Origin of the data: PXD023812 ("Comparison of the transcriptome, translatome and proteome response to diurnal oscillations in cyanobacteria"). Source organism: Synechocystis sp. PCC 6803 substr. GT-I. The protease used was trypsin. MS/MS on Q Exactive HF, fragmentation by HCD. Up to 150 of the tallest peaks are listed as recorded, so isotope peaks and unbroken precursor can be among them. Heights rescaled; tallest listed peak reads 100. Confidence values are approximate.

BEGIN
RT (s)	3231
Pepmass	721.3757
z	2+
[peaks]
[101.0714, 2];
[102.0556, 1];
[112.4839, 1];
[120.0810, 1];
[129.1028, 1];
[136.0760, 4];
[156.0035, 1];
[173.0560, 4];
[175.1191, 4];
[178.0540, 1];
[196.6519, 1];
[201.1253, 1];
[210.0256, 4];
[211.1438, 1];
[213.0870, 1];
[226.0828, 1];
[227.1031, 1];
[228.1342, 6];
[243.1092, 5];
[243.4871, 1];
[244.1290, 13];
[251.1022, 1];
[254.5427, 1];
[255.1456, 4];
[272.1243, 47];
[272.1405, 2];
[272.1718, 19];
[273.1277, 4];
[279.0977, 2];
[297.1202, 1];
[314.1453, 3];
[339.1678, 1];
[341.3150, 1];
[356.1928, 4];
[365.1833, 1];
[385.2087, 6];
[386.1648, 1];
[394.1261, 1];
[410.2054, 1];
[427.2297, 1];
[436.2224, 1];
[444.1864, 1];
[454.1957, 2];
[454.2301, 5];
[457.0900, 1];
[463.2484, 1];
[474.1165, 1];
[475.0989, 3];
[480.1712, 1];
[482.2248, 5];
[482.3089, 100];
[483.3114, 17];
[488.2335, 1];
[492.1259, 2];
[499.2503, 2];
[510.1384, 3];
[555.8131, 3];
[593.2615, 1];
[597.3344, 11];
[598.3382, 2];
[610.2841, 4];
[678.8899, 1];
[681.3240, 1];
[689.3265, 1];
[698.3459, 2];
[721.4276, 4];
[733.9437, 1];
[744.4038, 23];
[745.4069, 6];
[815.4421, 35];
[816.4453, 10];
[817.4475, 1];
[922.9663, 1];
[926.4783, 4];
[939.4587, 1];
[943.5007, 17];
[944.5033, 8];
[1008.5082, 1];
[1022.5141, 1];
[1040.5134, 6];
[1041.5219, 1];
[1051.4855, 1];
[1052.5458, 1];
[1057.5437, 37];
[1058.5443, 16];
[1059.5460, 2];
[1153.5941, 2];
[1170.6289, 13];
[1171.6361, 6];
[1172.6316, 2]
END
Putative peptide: DGVLNQAFDPLPR [99%]
Elemental formula: C64H100N18O20
Monoisotopic mass: 1440.7361 Da
Error: +0.5 ppm
Intensity explained: 87%
Bonds covered: 10 of 12
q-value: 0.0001
Species: Synechocystis sp.
Measured neutral mass: 1440.737 Da
Order taken from the database: D1-G2, P10-L11
Fragment ions:
y1+: 175.1191
y2+: 272.1718
y4+: 482.3089
y5+: 597.3344
y6+: 744.4038
y7+: 815.4421
y8+: 943.5007
y9+: 1057.5437
y10+: 1170.6289
b2+: 173.0560
b3+: 272.1243
b4+: 385.2087
b5+: 499.2503
b7+: 698.3459
y2-NH3+: 255.1456
y8-NH3+: 926.4783
y8-H2O++: 463.2484
y9-NH3+: 1040.5134
y10-NH3+: 1153.5941
b5-NH3+: 482.2248
b6-NH3+: 610.2841
b7-NH3+: 681.3240
a3+: 244.1290
int PL: 211.1438
int DP: 213.0870
int LN: 228.1342
int NQ: 243.1092
int NQA: 314.1453
int LNQ: 356.1928
int LNQA: 427.2297
Q immonium: 101.0714
F immonium: 120.0810
b3+ isotope: 273.1277
y4+ isotope: 483.3114
y5+ isotope: 598.3382
y6+ isotope: 745.4069
y7+ isotope: 816.4453
y7+ 2nd isotope: 817.4475
y8+ isotope: 944.5033
y9-NH3+ isotope: 1041.5219
y9+ isotope: 1058.5443
y9+ 2nd isotope: 1059.5460
y10+ isotope: 1171.6361
y10+ 2nd isotope: 1172.6316